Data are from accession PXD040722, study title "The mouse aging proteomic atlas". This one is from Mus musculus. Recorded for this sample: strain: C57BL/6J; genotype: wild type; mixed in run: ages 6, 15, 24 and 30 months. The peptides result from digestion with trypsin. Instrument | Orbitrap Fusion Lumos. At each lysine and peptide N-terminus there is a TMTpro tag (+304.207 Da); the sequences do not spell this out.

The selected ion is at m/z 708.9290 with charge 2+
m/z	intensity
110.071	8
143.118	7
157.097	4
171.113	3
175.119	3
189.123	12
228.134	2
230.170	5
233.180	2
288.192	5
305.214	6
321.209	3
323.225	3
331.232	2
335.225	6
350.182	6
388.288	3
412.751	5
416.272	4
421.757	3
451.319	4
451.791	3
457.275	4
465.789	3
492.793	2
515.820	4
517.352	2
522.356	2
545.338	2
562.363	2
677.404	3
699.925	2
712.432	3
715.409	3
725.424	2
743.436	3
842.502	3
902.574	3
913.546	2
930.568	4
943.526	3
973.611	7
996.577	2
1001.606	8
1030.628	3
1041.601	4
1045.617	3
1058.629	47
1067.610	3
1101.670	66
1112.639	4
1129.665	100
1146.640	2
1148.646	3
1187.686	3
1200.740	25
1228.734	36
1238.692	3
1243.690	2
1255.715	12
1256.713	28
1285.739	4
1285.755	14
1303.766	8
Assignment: TRPTVAAGAVGL (confidence 0.99)
Molecular formula: C56[13C]7H110N16[15N]2O18; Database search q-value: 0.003; Protein: Medium-chain specific acyl-CoA dehydrogenase, mitochondrial (Acadm, P45952); Position in protein: 280-291; Taxon: Mus musculus; Neutral mass: 1415.843 Da; Order not fixed by the main ion series: T1-R2, P3-A6
Assignments:
ion	m/z
b9	1129.665
a9	1101.670
b8	1058.629
b10	1228.734
a10	1200.740
b11	1285.755
y2	189.123
b7	1001.606
a7	973.611
whole tag	305.214
y3	288.192
b6	930.568
b6-NH3²⁺	457.275
b9-NH3	1112.639
b8-NH3	1041.601
int(VG)	157.097
a6	902.574
b4-NH3	743.436
y2-H2O	171.113
a8	1030.628
b5-NH3	842.502
b6²⁺	465.789
b6-NH3	913.546
int(GAV)	228.134
b2-NH3	545.338
p-H2O²⁺	699.925
b7-NH3²⁺	492.793
b2	562.363